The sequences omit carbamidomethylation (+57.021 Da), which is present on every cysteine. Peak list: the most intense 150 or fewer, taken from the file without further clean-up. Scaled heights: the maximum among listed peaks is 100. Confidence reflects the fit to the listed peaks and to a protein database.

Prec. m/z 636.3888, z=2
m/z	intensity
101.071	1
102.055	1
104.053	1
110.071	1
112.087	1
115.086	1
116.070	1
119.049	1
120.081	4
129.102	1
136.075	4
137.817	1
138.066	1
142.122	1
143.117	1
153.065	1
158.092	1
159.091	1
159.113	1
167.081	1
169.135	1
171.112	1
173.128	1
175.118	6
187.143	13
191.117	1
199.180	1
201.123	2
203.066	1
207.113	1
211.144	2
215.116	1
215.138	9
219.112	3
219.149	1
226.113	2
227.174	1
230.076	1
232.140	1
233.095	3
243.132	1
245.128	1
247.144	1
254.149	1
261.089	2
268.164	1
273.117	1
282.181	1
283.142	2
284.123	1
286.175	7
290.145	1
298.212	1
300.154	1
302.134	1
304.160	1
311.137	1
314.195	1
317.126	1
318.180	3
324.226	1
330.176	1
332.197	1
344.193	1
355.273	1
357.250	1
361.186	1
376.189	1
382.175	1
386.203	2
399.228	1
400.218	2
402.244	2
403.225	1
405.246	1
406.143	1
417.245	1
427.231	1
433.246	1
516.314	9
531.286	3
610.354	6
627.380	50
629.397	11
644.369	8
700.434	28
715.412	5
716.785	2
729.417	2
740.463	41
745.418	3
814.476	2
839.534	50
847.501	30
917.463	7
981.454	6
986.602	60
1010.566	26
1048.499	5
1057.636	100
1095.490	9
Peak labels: 175.118 -> y1 | 304.160 -> y2 | 417.245 -> y3 | 627.380 -> y5 | 314.195 -> y5²⁺ | 740.463 -> y6 | 839.534 -> y7 | 986.602 -> y8 | 1057.636 -> y9 | 215.138 -> b2 | 286.175 -> b3 | 433.246 -> b4 | 158.092 -> y1-NH3 | 400.218 -> y3-NH3 | 610.354 -> y5-NH3 | 268.164 -> b3-H2O | 187.143 -> a2 | 405.246 -> a4 | 191.117 -> int. AF-CO | 199.180 -> int. II-CO | 211.144 -> int. LP | 219.112 -> int. AF | 219.149 -> int. FV-CO | 227.174 -> int. II | 243.132 -> int. IE | 247.144 -> int. FV | 318.180 -> int. AFV | 324.226 -> int. LPI | 332.197 -> int. LAF | 102.055 -> E immonium | 112.087 -> R-NH3 immonium | 120.081 -> F immonium
Putative peptide: TLAFVLPIIER
Conf.: 99%
PTMs: none
Calculated monoisotopic mass: 1270.7649 Da
Intensity explained: 65%
Protein match: RNA helicase (PPAR00522_LOCUS5932, A0A7S0UVH6)
Protein positions: 144-154

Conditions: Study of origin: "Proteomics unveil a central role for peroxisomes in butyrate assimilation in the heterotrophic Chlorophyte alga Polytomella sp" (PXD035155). Source species: Polytomella sp. SAG 198.80. Sample details: strain: SAG 198.80; material: cells; medium: HBP medium with butyrate (1 gC/L); time: exponential growth phase. Enzyme used for proteolysis: trypsin. Data acquired on Q Exactive HF.